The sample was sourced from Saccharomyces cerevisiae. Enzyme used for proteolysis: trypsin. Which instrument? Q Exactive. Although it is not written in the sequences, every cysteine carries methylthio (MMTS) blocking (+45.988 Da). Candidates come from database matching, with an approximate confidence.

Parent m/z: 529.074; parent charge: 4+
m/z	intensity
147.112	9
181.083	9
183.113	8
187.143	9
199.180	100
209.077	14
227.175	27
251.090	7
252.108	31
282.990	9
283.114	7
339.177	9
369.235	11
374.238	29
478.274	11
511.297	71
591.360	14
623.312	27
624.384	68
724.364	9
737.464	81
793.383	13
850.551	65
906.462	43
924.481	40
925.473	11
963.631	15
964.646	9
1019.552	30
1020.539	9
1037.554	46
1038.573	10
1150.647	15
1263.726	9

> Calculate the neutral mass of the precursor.
In daltons, 2112.267, from (m/z − 1.00728) × 4.

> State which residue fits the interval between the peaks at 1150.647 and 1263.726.
A difference of 113.079 is observed; it matches leucine or isoleucine (L/I), residue mass 113.084.

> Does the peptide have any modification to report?
Modifications to report: none.

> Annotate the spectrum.
y1 +K at 147.112 | y3 +NI at 374.238 | y4 +H at 511.297 | y5 +I at 624.384 | y6 +L at 737.464 | y6²⁺ at 369.235 | y7 +I at 850.551 | y8 +L at 963.631 | b2 +IL at 227.175 | b10 at 1037.554 | b11 +I at 1150.647 | b12 +L at 1263.726 | b10-H2O at 1019.552 | a2 at 199.180 | int HN at 252.108 | int LIHN at 478.274

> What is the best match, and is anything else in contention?
ILGDLSHLTSILILIHNIK 0.99

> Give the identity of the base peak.
m/z 199.180 is assigned as a2, that is, the first 2 residues (IL), charge 1+, minus CO.

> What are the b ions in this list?
b2, b10, b11 and b12.

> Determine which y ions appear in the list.
y1, y3, y4, y5, y6, y7 and y8.